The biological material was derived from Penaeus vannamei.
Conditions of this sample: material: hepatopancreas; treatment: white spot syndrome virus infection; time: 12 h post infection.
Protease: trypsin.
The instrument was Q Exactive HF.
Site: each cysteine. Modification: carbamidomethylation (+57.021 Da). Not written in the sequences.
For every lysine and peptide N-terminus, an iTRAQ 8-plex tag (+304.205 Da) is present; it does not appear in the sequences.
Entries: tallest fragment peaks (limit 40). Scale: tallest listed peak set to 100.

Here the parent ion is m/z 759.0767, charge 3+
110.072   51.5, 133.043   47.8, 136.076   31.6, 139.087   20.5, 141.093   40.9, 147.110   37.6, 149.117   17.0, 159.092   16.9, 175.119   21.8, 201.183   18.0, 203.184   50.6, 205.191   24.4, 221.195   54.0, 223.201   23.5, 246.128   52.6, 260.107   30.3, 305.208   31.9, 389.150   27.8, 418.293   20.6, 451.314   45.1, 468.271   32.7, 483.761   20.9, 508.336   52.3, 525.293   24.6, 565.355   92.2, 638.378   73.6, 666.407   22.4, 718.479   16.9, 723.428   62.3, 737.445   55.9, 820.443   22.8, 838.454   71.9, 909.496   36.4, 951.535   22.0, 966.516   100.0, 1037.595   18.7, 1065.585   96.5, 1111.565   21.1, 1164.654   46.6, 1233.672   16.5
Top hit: YGIVGDGVVCIDGTGGK
ID confidence: 0.99
Modifications: only the fixed ones | Elemental formula: C85[13C]14H163N25[15N]2O31S | Calculated mass: 2274.2139 Da | Precursor mass error: -2.5 ppm | Explained intensity: 65% | Precursor neutral mass: 2274.208 Da | Peptide ends: one end was not made by the enzyme
Annotation:
| m/z | ion |
|---|---|
| 133.04 | immonium C(cam) |
| 136.08 | immonium Y |
| 260.11 | internal VC |
| 389.15 | internal CID |
| 451.31 | y1+ |
| 468.27 | b1+ |
| 508.34 | y2+ |
| 525.29 | b2+ |
| 565.36 | y3+ |
| 638.38 | b3+ |
| 666.41 | y4+ |
| 723.43 | y5+ |
| 737.45 | b4+ |
| 820.44 | y6-H2O+ |
| 838.45 | y6+ |
| 909.50 | b6+ |
| 951.54 | y7+ |
| 966.52 | b7+ |
| 1065.59 | b8+ |
| 1111.57 | y8+ |
| 1164.65 | b9+ |